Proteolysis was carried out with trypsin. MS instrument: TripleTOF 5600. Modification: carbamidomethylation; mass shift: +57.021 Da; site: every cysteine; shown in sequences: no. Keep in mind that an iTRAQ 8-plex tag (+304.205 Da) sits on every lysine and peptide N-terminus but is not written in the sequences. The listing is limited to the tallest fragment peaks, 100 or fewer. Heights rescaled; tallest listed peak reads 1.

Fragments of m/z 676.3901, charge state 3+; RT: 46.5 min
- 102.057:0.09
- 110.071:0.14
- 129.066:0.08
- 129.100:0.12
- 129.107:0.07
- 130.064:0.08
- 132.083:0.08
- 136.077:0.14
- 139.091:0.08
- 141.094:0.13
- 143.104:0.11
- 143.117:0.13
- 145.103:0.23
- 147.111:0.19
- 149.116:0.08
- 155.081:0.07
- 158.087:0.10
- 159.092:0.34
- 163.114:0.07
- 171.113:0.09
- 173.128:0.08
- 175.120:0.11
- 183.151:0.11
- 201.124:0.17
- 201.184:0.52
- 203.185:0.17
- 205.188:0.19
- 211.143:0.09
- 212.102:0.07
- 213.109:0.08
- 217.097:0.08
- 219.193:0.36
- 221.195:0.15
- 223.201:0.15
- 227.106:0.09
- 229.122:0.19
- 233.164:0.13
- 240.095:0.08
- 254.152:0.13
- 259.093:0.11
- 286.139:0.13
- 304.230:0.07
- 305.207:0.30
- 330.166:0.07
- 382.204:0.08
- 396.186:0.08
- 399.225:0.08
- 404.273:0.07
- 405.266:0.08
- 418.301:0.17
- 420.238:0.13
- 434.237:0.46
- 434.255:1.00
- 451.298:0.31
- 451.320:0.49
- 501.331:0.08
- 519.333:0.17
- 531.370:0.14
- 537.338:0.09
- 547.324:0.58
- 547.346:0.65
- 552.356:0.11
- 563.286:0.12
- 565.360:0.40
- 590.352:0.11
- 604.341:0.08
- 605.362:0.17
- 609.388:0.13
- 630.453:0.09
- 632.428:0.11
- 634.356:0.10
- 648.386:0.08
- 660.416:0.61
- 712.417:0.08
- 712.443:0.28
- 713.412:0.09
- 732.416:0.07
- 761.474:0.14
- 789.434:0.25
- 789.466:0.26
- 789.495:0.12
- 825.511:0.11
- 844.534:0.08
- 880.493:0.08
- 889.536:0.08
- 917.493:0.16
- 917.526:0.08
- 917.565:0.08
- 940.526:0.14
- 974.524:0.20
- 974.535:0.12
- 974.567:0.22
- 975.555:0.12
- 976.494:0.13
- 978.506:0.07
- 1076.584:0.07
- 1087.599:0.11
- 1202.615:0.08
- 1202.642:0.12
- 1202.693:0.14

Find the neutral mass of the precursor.
2026.148 Da [(m/z − 1.00728) × 3].

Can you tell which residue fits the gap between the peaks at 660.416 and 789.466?
With a residue mass of 129.043, glutamate (E) matches the gap of 129.050.

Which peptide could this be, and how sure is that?
EIIEQGIDLFNK, high, 99%

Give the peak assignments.
286.139  internal GID
399.225  internal GIDL
434.255  b1
451.320  y1
547.324  y7-NH3++
547.346  b2
565.360  y2
632.428  a3
660.416  b3
712.417  y3
732.416  y10-NH3++
761.474  a4
789.466  b4
825.511  y4
917.526  b5
940.526  y5
974.535  b6
1202.642  b8

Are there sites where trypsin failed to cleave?
No site was missed.